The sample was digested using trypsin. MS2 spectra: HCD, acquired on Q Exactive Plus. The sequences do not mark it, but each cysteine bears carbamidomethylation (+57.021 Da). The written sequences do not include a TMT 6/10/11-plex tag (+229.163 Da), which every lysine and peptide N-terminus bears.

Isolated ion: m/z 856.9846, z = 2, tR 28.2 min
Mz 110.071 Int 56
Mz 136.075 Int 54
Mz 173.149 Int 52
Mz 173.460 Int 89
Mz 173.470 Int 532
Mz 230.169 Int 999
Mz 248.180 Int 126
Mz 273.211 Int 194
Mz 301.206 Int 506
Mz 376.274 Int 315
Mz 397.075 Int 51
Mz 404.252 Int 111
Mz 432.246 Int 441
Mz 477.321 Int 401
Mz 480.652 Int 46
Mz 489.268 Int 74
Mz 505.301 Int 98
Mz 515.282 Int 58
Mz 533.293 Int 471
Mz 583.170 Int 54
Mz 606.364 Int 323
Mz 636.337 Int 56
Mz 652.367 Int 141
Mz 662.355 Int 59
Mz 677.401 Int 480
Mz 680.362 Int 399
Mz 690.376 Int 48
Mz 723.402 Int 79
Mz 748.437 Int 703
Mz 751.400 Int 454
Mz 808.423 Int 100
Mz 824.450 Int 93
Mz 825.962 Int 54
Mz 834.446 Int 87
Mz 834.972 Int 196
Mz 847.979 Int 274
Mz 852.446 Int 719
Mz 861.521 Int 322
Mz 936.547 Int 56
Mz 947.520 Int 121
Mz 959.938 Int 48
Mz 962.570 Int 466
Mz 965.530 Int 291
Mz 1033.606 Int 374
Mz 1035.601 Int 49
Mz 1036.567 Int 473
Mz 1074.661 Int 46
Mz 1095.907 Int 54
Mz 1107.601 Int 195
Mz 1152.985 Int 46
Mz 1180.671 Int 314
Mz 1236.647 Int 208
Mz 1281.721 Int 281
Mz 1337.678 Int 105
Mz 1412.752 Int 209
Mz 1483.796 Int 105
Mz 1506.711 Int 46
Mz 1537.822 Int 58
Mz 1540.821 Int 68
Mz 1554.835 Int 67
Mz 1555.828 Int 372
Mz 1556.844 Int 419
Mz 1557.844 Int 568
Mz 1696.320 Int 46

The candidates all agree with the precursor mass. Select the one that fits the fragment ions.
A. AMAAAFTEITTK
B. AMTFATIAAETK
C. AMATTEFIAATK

B, i.e. AMTFATIAAETK. Matching the b and y ions to the spectrum gives 8 for A, 21 for B and 8 for C.

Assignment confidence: 0.99
Fragment annotation:
ion	m/z
cleaved tag	230.169
b6	852.446
y5	748.437
b1	301.206
y4	677.401
b8	1036.567
b3	533.293
y7	962.570
b5	751.400
b2	432.246
y2	477.321
b4	680.362
y8	1033.606
y3	606.364
y6	861.521
y1	376.274
y9	1180.671
b7	965.530
y10	1281.721
precursor-H2O²⁺	847.979
y11	1412.752
b10	1236.647
b9	1107.601
a1	273.211
a4	652.367
b7-H2O	947.520
a2	404.252
a3	505.301
a6	824.450
a5	723.402
b4-H2O	662.355
b3-H2O	515.282